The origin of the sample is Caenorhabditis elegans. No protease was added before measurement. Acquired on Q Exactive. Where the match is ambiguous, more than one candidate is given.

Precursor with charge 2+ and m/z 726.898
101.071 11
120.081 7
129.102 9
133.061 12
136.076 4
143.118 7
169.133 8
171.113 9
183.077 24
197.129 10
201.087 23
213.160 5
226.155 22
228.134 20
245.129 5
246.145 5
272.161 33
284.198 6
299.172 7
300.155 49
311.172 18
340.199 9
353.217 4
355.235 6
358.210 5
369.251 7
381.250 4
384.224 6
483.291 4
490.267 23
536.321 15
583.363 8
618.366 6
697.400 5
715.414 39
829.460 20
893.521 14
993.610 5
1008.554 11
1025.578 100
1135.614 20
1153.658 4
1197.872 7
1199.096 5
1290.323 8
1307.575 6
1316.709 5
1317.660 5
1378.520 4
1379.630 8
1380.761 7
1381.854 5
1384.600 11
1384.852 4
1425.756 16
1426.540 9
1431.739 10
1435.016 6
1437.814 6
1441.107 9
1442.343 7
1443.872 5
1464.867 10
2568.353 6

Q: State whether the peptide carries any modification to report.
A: Yes. The peptide carries the following: acetylation on the N-terminus.

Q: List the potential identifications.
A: (ac)-SAVQPVNPKPFLN
Probability: 99%
Also possible: none

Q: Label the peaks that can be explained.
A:
ion	m/z
y9+	1025.578
b3+	300.155
y6+	715.414
a3+	272.161
b2-H2O+	183.077
b2+	201.087
y4+	490.267
int(PK)	226.155
y7+	829.460
y2-H2O+	228.134
int(PVN)	311.172
int(PVNPK)	536.321
y1+	133.061
imm. Q	101.071
y9-NH3+	1008.554
int(PV)	197.129
int(NPK)	340.199
int(AV)	171.113
int(PV-CO)	169.133
int(PKPFL)	583.363
int(AVQ)	299.172
imm. F	120.081
int(AV-CO)	143.118
y5+	618.366
y2+	246.145
y6++	358.210
int(PF)	245.129

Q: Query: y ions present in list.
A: y1, y2, y4, y5, y6, y7 and y9.

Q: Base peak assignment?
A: You are looking at y9+ at m/z 1025.578, which corresponds to the last 9 residues (PVNPKPFLN), charge 1+.

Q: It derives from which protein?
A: Probable small nuclear ribonucleoprotein F (snr-5, P34659), residues 2 to 14.